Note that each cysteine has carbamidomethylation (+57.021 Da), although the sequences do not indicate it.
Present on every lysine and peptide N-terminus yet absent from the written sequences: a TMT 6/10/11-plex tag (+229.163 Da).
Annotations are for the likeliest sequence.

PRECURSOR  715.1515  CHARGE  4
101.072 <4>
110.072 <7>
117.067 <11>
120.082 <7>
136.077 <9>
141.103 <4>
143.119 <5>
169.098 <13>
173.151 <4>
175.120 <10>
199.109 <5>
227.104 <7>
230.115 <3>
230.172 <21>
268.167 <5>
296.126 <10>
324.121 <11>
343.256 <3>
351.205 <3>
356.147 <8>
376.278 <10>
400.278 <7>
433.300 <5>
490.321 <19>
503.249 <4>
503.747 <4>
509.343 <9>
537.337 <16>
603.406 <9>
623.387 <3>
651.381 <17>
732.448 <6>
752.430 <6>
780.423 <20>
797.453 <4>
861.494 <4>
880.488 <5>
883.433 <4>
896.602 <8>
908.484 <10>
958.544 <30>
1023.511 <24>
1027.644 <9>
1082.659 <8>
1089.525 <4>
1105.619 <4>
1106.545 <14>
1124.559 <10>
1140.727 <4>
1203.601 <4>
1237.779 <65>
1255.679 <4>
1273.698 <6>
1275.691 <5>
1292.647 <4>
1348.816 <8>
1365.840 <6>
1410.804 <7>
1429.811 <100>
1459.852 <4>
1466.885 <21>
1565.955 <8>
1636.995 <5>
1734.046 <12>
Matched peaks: 376.278 [y1 +K] | 896.602 [y3 +YK] | 1027.644 [y4 +M] | 1140.727 [y5 +L] | 1237.779 [y6 +P] | 1365.840 [y7 +Q] | 1466.885 [y8 +T] | 1565.955 [y9 +V] | 1636.995 [y10 +A] | 1734.046 [y11 +P] | 343.256 [b1 +L] | 400.278 [b2 +G] | 537.337 [b3 +H] | 651.381 [b4 +N] | 780.423 [b5 +E] | 908.484 [b6 +Q] | 1023.511 [b7 +D] | 1124.559 [b8 +T] | 1292.647 [b10 +PA] | 1348.816 [y7-NH3] | 503.249 [b7-H2O 2+] | 503.747 [b7-NH3 2+] | 1106.545 [b8-H2O] | 1203.601 [b9-H2O] | 509.343 [a3] | 623.387 [a4] | 752.430 [a5] | 880.488 [a6] | 141.103 [internal PA-CO] | 169.098 [internal PA] | 199.109 [internal TP] | 230.115 [internal TQ] | 268.167 [internal PAV] | 101.072 [Q immonium] | 110.072 [H immonium] | 136.077 [Y immonium] | 230.172 [whole tag]
ID: LGHNEQDTPAVTQPLMYKK (near certain, 99%)
Theoretical neutral mass: 2856.5776 Da
Cleavages seen: 17 of 18
Protein's organism: Cupriavidus necator
Order not fixed by the main ion series: Y17-K18

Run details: Sample source (organism): Cupriavidus necator H16. Experimental condition: strain: H16; material: cells. The peptides result from digestion with trypsin. Mass spectrometer used: Q Exactive. The peak lists were processed by MaxQuant, which moves fragments of known charge to their 1+ m/z.